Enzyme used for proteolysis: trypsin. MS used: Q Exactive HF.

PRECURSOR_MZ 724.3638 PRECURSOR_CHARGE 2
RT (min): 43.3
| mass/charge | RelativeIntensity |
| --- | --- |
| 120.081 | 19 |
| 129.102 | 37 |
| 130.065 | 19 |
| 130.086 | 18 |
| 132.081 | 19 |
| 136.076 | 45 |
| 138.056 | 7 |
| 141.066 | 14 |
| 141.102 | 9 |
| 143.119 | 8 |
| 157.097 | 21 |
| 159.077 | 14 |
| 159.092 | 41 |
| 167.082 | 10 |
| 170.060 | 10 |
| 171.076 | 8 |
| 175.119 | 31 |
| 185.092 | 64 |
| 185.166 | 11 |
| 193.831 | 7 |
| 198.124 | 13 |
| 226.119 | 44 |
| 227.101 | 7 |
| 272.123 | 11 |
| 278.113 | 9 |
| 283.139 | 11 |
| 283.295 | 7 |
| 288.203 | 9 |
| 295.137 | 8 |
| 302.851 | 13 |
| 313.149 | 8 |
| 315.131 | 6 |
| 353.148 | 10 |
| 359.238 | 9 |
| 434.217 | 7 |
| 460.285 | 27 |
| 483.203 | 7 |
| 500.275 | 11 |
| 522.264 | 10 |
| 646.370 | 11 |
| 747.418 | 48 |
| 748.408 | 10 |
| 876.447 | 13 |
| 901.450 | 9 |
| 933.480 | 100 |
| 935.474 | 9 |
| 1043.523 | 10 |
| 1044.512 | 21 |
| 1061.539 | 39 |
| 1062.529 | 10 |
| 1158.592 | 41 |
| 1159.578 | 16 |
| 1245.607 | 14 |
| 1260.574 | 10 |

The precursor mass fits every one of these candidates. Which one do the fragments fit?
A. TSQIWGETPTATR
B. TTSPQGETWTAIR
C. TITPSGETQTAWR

Candidate B, TTSPQGETWTAIR. Series b and y, matched ions: 1 for A, 11 for B and 2 for C.

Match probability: 99%
Matched peaks: immonium W at 159.092 | y_1 at 175.119 | b_2-H2O at 185.092 | int(PQ-CO) at 198.124 | int(PQ) at 226.119 | b_3-H2O at 272.123 | int(PQG) at 283.139 | y_2 at 288.203 | int(SPQ) at 313.149 | int(QGE) at 315.131 | y_3 at 359.238 | y_4 at 460.285 | y_9-H2O^2 at 522.264 | y_5 at 646.370 | y_6 at 747.418 | y_7 at 876.447 | y_8 at 933.480 | y_9-H2O at 1043.523 | y_9-NH3 at 1044.512 | y_9 at 1061.539 | y_10 at 1158.592 | y_11 at 1245.607